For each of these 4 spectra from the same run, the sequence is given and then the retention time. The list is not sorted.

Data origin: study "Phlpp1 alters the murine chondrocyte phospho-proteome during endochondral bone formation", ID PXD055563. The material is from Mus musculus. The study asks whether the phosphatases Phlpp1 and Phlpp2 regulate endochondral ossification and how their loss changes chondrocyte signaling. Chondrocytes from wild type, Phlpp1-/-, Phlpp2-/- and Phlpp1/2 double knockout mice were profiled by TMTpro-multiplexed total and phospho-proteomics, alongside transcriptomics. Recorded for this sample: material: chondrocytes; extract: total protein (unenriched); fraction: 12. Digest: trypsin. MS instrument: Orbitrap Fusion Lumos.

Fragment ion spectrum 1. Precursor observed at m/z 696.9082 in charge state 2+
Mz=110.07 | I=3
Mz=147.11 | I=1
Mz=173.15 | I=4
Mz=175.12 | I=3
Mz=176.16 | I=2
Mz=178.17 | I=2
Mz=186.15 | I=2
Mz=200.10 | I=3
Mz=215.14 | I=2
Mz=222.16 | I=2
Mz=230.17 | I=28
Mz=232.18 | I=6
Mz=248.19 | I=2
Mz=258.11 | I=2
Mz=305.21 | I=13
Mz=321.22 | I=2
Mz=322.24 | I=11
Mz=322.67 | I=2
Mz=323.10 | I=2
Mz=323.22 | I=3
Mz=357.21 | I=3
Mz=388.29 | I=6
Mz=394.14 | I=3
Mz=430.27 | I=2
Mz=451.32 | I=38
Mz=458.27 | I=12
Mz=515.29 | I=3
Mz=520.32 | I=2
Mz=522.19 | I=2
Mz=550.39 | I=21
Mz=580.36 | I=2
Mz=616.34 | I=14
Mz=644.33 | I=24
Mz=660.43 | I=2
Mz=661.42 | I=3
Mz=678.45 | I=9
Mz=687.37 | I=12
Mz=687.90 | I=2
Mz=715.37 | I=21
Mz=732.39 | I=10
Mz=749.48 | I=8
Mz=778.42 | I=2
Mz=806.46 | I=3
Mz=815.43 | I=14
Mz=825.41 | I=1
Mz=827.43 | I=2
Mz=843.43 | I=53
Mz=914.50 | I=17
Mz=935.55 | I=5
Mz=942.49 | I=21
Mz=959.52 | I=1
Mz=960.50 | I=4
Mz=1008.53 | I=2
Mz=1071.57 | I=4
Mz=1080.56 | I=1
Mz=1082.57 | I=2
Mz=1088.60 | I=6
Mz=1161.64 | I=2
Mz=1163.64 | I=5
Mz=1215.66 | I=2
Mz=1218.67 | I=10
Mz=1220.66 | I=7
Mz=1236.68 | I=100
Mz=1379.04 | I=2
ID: [+304.2071]-H[+15.9949]GEAQVK[+304.2071]
P(correct): 0.90
Matched peaks: 451.32: y1, 550.39: y2, 678.45: y3, 749.48: y4, 935.55: y6, 458.27: b1, 515.29: b2, 644.33: b3, 715.37: b4, 843.43: b5, 942.49: b6, 660.43: y3-H2O, 661.42: y3-NH3, 825.41: b5-H2O, 430.27: a1, 616.34: a3, 687.37: a4, 815.43: a5, 914.50: a6, 687.90: precursor-H2O(2+), 200.10: internal AQ, 258.11: internal GEA, 110.07: H immonium, 305.21: whole tag
RT (min): 38.9

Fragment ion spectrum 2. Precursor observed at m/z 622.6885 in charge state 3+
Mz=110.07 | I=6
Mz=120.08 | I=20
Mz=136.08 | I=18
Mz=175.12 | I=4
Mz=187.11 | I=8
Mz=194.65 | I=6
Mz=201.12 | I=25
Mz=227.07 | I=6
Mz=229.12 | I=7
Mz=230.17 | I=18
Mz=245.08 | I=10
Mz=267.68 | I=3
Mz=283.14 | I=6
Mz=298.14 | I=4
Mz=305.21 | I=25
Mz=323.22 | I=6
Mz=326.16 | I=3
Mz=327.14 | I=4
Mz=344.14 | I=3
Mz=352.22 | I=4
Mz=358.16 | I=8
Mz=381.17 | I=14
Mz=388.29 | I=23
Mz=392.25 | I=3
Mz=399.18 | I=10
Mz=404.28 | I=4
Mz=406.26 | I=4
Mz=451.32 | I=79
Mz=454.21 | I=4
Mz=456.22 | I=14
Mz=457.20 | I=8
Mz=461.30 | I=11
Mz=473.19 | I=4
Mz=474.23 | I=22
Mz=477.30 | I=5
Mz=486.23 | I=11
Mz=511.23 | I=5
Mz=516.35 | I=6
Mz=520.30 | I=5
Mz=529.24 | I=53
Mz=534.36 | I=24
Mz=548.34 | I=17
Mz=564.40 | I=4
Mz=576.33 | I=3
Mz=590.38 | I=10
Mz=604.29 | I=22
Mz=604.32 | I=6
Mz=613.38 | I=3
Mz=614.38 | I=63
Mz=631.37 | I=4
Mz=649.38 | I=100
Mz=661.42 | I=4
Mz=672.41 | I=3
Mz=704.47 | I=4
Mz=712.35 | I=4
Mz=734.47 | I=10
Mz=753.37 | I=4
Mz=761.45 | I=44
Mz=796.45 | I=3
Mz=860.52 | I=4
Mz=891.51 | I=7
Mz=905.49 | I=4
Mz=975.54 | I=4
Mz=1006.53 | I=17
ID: TK[+304.2071]DIEDVFYK[+304.2071]
P(correct): 0.99
Matched peaks: 451.32: y1, 614.38: y2, 761.45: y3, 860.52: y4, 975.54: y5, 534.36: b2, 267.68: b2(2+), 649.38: b3, 891.51: b5, 1006.53: b6, 516.35: b2-H2O, 631.37: b3-H2O, 201.12: internal DI-CO, 227.07: internal ED-H2O, 229.12: internal DI, 245.08: internal ED, 344.14: internal EDV, 358.16: internal DIE, 473.19: internal DIED, 548.34: internal K[+304.2071]D, 661.42: internal K[+304.2071]DI, 120.08: F immonium, 136.08: Y immonium, 305.21: whole tag
RT (min): 80.9

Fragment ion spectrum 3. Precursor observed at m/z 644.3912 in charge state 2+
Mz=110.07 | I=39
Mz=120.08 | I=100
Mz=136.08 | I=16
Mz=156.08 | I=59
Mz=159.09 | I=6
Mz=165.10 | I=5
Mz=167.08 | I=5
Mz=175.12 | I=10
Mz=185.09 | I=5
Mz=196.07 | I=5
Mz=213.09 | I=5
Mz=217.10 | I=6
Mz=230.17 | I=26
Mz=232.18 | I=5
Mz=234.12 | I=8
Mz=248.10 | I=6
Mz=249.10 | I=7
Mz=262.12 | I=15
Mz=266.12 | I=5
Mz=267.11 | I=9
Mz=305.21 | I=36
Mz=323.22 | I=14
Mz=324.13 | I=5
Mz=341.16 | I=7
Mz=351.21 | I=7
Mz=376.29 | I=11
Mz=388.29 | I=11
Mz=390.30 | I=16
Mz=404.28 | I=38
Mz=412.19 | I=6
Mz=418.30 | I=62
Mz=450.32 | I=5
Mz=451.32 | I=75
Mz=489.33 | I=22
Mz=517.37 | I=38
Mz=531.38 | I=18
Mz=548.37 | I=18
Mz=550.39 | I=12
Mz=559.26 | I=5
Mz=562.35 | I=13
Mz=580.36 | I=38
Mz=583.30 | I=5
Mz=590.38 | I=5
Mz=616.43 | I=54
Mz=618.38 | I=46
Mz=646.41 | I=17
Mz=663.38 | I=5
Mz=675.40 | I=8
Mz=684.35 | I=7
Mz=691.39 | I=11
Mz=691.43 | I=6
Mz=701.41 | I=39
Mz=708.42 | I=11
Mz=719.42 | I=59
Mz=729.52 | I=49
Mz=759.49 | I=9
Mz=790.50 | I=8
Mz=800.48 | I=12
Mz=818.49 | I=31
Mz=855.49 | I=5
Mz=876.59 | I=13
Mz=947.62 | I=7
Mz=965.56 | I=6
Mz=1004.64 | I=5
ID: [+304.2071]-VIVLFAGQH
P(correct): 0.99
Matched peaks: 156.08: y1, 341.16: y3, 412.19: y4, 559.26: y5, 404.28: b1, 517.37: b2, 616.43: b3, 729.52: b4, 876.59: b5, 947.62: b6, 1004.64: b7, 266.12: y2-H2O, 267.11: y2-NH3, 324.13: y3-NH3, 376.29: a1, 110.07: H immonium, 120.08: F immonium, 305.21: whole tag
RT (min): 103.9

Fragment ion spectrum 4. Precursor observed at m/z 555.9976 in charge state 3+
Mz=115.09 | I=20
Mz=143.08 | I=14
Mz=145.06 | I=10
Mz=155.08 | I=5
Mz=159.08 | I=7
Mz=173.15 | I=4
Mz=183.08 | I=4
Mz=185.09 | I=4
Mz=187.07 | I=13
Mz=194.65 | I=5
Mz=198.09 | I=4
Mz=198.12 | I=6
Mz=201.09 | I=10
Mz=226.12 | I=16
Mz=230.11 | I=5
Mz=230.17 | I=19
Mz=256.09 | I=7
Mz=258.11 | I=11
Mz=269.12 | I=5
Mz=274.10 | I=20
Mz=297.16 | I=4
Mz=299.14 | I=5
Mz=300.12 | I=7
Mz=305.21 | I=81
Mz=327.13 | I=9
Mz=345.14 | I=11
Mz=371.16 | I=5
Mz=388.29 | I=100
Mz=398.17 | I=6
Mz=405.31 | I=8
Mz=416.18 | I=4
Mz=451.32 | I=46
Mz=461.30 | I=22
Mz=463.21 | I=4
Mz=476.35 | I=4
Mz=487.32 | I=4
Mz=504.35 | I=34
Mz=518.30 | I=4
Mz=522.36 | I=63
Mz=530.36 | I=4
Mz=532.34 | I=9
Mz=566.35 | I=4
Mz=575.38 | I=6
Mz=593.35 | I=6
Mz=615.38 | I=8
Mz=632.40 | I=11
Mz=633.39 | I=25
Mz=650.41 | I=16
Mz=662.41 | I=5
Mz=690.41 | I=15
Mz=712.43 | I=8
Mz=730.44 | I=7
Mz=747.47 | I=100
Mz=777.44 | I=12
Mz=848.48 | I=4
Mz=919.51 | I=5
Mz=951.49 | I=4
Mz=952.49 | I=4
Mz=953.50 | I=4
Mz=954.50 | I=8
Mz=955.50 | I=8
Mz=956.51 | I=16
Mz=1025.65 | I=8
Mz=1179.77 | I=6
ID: AASGEAK[+304.2071]PQAK[+304.2071]
P(correct): 0.99
Matched peaks: 451.32: y1, 522.36: y2, 650.41: y3, 747.47: y4, 1179.77: y5, 143.08: b2, 230.11: b3, 416.18: b5, 919.51: b7, 504.35: y2-H2O, 632.40: y3-H2O, 633.39: y3-NH3, 730.44: y4-NH3, 269.12: b4-H2O, 398.17: b5-H2O, 115.09: a2, 256.09: internal SGE-H2O, 258.11: internal GEA, 274.10: internal SGE, 297.16: internal PQA, 345.14: internal ASGE, 690.41: internal GEAK[+304.2071], 305.21: whole tag
RT (min): 31.6